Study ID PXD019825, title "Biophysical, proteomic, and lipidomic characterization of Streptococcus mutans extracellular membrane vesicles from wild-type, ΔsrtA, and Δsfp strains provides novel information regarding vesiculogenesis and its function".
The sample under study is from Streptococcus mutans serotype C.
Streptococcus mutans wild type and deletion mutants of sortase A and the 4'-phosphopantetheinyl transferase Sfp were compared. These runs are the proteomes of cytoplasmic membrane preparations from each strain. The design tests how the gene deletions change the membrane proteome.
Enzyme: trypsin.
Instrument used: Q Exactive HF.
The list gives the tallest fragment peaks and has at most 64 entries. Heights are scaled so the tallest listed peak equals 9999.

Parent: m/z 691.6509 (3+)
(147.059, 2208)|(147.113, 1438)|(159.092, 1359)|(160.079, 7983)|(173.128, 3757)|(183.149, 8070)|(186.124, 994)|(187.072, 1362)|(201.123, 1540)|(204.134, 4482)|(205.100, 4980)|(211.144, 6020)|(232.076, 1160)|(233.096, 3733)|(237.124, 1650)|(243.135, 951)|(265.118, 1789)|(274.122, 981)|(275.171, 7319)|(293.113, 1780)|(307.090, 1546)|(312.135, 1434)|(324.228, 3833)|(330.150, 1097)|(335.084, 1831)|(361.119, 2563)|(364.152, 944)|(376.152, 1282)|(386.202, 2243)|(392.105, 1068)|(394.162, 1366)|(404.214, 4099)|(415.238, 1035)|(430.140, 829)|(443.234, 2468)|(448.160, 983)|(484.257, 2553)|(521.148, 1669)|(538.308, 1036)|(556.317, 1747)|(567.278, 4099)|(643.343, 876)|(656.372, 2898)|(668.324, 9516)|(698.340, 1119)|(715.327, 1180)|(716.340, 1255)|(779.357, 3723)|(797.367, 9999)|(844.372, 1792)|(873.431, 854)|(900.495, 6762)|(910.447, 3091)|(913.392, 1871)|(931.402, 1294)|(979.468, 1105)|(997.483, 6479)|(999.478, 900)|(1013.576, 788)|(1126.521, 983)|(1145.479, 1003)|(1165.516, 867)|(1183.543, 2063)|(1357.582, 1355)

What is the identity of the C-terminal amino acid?
K = lysine.

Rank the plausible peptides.
* MTPILC[Carbamidomethyl]C[Propionamide]GESLETYEAGK	strong

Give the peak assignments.
797.37 = y7, 668.32 = y6, 183.15 = int PI-CO, 275.17 = y3, 997.48 = y9, 211.14 = int PI, 205.10 = a2, 204.13 = y2, 404.21 = y4, 567.28 = y5, 324.23 = int PIL, 173.13 = int SL-CO, 233.10 = b2, 779.36 = y7-H2O, 910.45 = y8, 361.12 = int C[Propionamide]GE, 484.26 = int PILC[Carbamidomethyl], 443.23 = b4, 386.20 = y4-H2O, 1183.54 = y11, 335.08 = int C[Carbamidomethyl]C[Propionamide], 265.12 = int TY, 293.11 = int YE, 556.32 = b5, 521.15 = int C[Carbamidomethyl]C[Propionamide]GE, 237.12 = int TY-CO, 307.09 = int C[Carbamidomethyl]C[Propionamide]-CO, 201.12 = int SL, 147.11 = y1, 312.14 = b3-H2O, 394.16 = int ETY, 187.07 = int GE, 1357.58 = y12, 376.15 = int ETY-H2O, 716.34 = b6, 715.33 = int PILC[Carbamidomethyl]C[Propionamide]G, 232.08 = int C[Propionamide]G, 698.34 = b6-H2O, 979.47 = y9-H2O, 330.15 = b3, 392.11 = int C[Carbamidomethyl]C[Propionamide]G, 538.31 = b5-H2O, 415.24 = a4, 1145.48 = b10-H2O, 186.12 = y2-H2O, 1126.52 = y10, 274.12 = int LC[Carbamidomethyl], 243.14 = int LE, 364.15 = int YEA